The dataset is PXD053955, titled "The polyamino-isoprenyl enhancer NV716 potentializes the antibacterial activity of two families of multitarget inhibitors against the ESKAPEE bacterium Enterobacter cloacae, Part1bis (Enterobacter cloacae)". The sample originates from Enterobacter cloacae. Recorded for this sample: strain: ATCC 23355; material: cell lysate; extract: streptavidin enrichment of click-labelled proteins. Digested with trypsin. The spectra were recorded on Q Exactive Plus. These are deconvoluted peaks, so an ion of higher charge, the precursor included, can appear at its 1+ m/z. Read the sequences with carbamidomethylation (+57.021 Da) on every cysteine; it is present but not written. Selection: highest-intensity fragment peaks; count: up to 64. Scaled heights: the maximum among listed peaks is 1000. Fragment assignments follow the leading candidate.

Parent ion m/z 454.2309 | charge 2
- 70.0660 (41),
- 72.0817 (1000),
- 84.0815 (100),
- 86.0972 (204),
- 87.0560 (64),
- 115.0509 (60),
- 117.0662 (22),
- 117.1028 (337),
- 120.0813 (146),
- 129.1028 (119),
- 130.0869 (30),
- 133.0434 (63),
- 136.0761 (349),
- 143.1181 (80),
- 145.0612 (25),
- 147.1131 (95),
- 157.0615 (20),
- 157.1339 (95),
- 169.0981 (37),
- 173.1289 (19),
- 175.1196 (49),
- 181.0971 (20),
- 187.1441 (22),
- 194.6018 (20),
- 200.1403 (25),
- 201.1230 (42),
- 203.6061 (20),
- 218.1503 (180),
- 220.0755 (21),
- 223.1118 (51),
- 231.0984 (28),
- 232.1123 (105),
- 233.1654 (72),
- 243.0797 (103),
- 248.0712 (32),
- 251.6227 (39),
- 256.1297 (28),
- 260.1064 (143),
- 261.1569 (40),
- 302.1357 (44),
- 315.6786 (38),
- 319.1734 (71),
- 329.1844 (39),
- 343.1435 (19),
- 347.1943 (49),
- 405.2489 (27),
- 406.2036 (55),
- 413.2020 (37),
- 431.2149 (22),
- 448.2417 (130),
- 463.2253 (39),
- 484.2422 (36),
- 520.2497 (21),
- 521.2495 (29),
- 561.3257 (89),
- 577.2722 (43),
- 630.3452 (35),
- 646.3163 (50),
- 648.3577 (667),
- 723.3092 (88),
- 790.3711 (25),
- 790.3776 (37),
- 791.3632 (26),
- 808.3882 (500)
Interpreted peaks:
| m/z | ion |
|---|---|
| 147.1131 | y(1) +K |
| 218.1503 | y(2) +A |
| 347.1943 | y(3) +E |
| 448.2417 | y(4) +T |
| 561.3257 | y(5) +L |
| 648.3577 | y(6) +S |
| 808.3882 | y(7) +C |
| 260.1064 | b(2) +VC |
| 129.1028 | y(1)-H2O |
| 130.0869 | y(1)-NH3 |
| 200.1403 | y(2)-H2O |
| 201.1230 | y(2)-NH3 |
| 329.1844 | y(3)-H2O |
| 431.2149 | y(4)-NH3 |
| 630.3452 | y(6)-H2O |
| 315.6786 | y(6)-H2O^2 |
| 790.3776 | y(7)-H2O |
| 791.3632 | y(7)-NH3 |
| 232.1123 | a(2) |
| 220.0755 | int CS-CO |
| 231.0984 | int TE |
| 248.0712 | int CS |
| 302.1357 | int TEA |
| 72.0817 | imm V |
| 84.0815 | imm K-NH3 |
| 86.0972 | imm L/I |
| 133.0434 | imm C(cam) |
Ranking:
1. VCSLTEAK (prob. 99%)
Modified residues: only the fixed ones; Chemical formula: C37H66N10O14S; Precursor error: -0.9 ppm; Backbone bonds with an ion: 7 of 7; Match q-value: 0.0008; Order not shown by the fragments: none